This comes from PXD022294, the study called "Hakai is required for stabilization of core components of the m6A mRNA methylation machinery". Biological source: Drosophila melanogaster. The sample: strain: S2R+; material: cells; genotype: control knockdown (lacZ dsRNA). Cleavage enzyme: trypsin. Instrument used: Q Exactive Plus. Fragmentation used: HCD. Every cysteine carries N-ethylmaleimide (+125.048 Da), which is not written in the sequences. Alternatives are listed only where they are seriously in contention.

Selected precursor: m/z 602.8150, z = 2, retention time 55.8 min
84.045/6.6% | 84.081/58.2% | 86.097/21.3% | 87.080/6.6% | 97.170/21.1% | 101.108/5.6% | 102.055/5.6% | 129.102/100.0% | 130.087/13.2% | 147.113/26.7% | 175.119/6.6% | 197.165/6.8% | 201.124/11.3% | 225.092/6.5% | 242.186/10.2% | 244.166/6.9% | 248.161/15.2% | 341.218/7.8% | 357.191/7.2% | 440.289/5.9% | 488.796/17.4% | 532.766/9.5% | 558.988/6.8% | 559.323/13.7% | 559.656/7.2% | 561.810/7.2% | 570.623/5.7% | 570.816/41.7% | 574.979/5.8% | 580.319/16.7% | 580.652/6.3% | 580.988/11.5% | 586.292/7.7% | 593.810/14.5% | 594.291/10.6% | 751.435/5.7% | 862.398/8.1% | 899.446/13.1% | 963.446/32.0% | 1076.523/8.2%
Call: KLTGDDAPM[Oxidation]LK
Confidence: high
Modifications: oxidation on M9
Backbone bonds with an ion: 4 of 10
Source protein: ATP-dependent helicase brm (brm, P25439)
Protein's organism: Drosophila melanogaster
Observed mass: 1203.615 Da
Assignments:
- 84.081: imm. K-NH3
- 86.097: imm. L/I
- 101.108: a1
- 129.102: y1-H2O
- 130.087: y1-NH3
- 147.113: y1
- 242.186: b2
- 440.289: y4-CH4SO
- 570.816: precursor-CH4SO++
- 593.810: precursor-H2O++
- 862.398: y8
- 899.446: y9-CH4SO
- 963.446: y9
- 1076.523: y10